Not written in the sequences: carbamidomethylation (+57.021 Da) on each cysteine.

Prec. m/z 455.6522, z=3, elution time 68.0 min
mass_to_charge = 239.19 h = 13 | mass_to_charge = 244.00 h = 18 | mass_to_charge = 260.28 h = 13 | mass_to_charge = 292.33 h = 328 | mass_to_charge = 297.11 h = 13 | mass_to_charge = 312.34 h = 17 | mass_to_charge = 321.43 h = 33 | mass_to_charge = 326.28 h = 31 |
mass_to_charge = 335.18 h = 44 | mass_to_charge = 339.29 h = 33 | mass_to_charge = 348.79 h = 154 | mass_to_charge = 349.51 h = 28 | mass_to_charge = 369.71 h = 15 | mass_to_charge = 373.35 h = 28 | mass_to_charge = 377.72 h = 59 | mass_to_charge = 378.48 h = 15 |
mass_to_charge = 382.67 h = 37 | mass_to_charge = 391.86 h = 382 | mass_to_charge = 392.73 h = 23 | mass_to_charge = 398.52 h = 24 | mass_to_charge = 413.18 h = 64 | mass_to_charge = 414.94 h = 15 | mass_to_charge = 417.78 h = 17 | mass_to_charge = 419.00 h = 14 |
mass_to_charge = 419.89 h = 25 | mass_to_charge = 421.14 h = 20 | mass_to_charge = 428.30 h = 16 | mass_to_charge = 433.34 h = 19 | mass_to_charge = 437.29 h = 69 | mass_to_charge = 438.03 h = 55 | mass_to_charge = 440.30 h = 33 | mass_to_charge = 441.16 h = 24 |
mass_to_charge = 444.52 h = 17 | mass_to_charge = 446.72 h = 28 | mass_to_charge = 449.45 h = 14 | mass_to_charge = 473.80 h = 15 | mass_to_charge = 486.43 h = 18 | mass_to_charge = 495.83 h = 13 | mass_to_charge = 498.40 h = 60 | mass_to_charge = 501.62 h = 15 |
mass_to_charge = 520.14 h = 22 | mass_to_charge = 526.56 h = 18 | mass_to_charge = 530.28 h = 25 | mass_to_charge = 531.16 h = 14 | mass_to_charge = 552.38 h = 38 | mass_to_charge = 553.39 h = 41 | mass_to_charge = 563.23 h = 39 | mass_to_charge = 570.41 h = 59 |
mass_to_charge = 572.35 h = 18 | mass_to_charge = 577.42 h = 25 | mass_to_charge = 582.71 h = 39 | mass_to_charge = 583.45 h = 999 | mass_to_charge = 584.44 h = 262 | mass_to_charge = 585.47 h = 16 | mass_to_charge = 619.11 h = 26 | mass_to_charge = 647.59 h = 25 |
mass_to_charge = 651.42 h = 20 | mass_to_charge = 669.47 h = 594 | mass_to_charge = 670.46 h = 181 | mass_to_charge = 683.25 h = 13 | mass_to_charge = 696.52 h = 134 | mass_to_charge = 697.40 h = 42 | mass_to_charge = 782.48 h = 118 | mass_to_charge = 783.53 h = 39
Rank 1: AGVKLTVLPLLLK
How sure: likely
Could also be: AGVKLTVLPILLK - unlikely
Mass alone cannot separate the I and L versions.
Fragment ions for the leading candidate: 583.45 -> y5, 669.47 -> b7, 391.86 -> b8²⁺, 292.33 -> y5²⁺, 584.44 -> y5+i, 670.46 -> b7+i, 348.79 -> y6²⁺, 696.52 -> y6, 782.48 -> b8, 570.41 -> b6, 697.40 -> y6+i, 783.53 -> b8+i, 552.38 -> b6-H2O, 373.35 -> y3, 619.11 -> y11²⁺, 647.59 -> y12²⁺, 651.42 -> b7-H2O

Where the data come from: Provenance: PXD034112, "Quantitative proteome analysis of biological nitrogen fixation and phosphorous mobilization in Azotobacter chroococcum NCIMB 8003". Conditions of this sample: organism: Azotobacter chroococcum; strain: NCIMB 8003; material: cells. The digesting enzyme was trypsin. Mass spectrometer Orbitrap Fusion, fragmentation CID. MS2 resolution: low (0.5 m/z tolerance).